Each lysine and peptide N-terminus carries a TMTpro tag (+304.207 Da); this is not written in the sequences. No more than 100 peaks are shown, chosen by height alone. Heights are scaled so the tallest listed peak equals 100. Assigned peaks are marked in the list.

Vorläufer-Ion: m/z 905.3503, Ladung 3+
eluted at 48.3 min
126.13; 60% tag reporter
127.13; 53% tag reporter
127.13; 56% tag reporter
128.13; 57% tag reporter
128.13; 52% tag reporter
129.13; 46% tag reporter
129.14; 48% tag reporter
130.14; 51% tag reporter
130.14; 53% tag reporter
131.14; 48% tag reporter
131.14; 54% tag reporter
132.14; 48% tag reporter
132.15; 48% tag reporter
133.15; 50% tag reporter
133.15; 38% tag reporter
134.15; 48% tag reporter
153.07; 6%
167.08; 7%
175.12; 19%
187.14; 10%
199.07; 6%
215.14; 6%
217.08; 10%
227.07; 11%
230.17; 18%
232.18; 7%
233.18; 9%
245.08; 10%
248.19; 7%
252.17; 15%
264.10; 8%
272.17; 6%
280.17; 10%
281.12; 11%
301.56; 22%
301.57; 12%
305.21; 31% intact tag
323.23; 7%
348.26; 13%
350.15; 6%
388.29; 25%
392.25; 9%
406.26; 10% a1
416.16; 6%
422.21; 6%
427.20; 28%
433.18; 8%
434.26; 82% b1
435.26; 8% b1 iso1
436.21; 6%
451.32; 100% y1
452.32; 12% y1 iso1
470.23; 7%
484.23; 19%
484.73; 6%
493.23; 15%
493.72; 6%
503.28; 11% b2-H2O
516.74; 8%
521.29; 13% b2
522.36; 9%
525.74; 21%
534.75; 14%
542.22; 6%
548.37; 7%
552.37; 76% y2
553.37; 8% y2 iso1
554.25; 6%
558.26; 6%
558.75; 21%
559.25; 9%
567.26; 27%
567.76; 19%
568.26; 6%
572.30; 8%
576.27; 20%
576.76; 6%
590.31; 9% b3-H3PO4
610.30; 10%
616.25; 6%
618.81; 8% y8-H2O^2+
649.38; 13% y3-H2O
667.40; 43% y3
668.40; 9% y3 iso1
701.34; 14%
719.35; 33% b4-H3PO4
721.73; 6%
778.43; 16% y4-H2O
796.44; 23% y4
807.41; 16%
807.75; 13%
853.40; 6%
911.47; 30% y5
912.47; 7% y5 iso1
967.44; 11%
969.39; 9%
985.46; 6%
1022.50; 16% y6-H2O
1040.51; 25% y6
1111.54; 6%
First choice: ESS[Phospho]ES[Phospho]T[Phospho]NT[Phospho]TIEDEDTK - 0.30; alternatively ESS[Phospho]ES[Phospho]T[Phospho]NTT[Phospho]IEDEDTK - 0.25; alternatively ESS[Phospho]ES[Phospho]TNT[Phospho]T[Phospho]IEDEDTK - 0.15; alternatively ESS[Phospho]EST[Phospho]NT[Phospho]T[Phospho]IEDEDTK - 0.15
Source protein: Calcium/calmodulin-dependent protein kinase type II subunit alpha (Camk2a, P11798); Taxon: Mus musculus

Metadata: Sample species: Mus musculus. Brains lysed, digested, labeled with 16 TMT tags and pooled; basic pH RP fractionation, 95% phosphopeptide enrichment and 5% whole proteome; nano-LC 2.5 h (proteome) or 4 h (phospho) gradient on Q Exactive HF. Experimental condition: material: brain. Proteolysis: trypsin. MS/MS on Q Exactive HF, fragmentation by HCD.